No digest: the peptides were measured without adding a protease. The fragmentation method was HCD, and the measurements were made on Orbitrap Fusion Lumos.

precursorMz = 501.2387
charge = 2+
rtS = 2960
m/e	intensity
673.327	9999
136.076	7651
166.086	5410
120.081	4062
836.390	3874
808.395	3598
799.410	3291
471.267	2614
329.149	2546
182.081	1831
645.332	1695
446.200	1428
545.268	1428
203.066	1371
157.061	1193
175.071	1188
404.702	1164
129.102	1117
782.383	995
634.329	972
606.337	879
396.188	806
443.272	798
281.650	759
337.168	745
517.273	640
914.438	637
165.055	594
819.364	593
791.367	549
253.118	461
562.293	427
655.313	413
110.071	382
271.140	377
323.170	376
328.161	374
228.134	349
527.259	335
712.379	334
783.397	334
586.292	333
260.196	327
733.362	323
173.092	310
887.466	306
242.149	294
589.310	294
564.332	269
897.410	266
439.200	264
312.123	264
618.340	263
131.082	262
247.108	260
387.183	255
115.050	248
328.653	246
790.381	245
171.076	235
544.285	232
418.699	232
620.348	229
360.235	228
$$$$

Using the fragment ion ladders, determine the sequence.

At charge 2+, a precursor m/z of 501.2387 gives a neutral mass of 1000.463 Da.

y series, read from the C-terminus, starting from water plus a proton (19.018):
y1 166.086: +147.068 = F
y2 329.149: +163.063 = Y
y? 712.379: +383.230 = residues left unassigned
y? 799.410: +87.031 = S
y? 914.438: +115.028 = D
Remaining mass between the last y ion and MH+: 87.03 = S

Starting from a proton (1.007), the b series reads from the N-terminus:
b2 203.066: +202.059 = perhaps A + M, or C + V, or D + S (order unknown)
b4 446.200: +243.134 = perhaps D + K, or R + S (order unknown)
b5 545.268: +99.068 = V
b6 673.327: +128.059 = Q
b7 836.390: +163.063 = Y
The gap from the last b ion to the whole peptide (MH+, less water) is 147.07, which corresponds to F

The complement of y 712.379 lies 156.10 from b 446.200: R

The peptide comes out as SDSRVQYF, calculated mass 1000.461 Da.

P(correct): 99%
Interpreted peaks:
mz,ion
673.327,b6
136.076,imm(Y)
166.086,y1
120.081,imm(F)
836.390,b7
808.395,a7
799.410,y6
471.267,internal SRVQ
329.149,y2
645.332,a6
446.200,b4
545.268,b5
203.066,b2
175.071,a2
782.383,y6-NH3
337.168,b6(2+)
517.273,a5
914.438,y7
819.364,b7-NH3
655.313,b6-H2O
328.161,b6-H2O(2+)
228.134,internal VQ
527.259,b5-H2O
712.379,y5
897.410,y7-NH3
439.200,y3-H2O
328.653,b6-NH3(2+)
418.699,b7(2+)